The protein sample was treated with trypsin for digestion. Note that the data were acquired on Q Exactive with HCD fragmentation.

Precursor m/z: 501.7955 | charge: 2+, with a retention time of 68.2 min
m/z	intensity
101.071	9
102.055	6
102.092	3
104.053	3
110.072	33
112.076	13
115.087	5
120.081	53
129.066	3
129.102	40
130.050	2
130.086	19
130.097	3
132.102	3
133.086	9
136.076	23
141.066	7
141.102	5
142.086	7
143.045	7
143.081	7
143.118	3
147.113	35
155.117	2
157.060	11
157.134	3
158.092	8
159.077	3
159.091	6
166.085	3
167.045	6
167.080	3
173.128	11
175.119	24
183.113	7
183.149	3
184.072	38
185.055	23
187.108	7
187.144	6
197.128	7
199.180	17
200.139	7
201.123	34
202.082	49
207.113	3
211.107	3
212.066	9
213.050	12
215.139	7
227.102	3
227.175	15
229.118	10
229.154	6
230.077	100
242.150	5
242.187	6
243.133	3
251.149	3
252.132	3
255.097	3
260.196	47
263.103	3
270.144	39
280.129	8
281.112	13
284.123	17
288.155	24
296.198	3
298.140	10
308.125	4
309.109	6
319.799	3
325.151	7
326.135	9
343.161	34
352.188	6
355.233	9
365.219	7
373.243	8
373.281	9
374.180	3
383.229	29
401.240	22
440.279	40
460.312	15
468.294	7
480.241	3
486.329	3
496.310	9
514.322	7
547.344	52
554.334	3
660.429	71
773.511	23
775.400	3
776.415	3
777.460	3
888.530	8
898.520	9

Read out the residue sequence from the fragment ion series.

For the precursor at m/z 501.7955 in charge state 2+, the neutral mass is 1001.576 Da.

y series, read from the C-terminus, beginning at water plus a proton (19.018):
y1 147.113: +128.095 = K
y2 260.196: +113.083 = L/I
y3 373.281: +113.085 = L/I
y4 460.312: +87.031 = S
y5 547.344: +87.032 = S
y6 660.429: +113.085 = L/I
y7 773.511: +113.082 = L/I
Going from the last y ion to the whole peptide (MH+): 229.07 = a gap, perhaps D + N

The b ions, taken from the N-terminus, build up from a proton (1.007):
b2 230.077: +229.070 = a gap, perhaps D + N
b3 343.161: +113.084 = L/I

Combined: [229.070 Da]LLSSLLK. These steps give only the mass of each gap. L is written for L/I.

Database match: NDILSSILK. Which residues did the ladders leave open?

ND accounts for the 229.070 gap (calc. 229.070).
The peptide's calculated mass is 1001.576 Da.

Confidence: confident, 99%
Fragment matches: 230.077: b2, 660.429: y6, 547.344: y5, 202.082: a2, 260.196: y2, 129.102: y1-H2O, 270.144: internal LSS-H2O, 147.113: y1, 343.161: b3, 288.155: internal LSS, 773.511: y7, 401.240: internal ILSS, 130.086: y1-NH3, 460.312: y4, 213.050: b2-NH3, 326.135: b3-NH3, 373.281: y3, 212.066: b2-H2O, 325.151: b3-H2O, 242.187: y2-H2O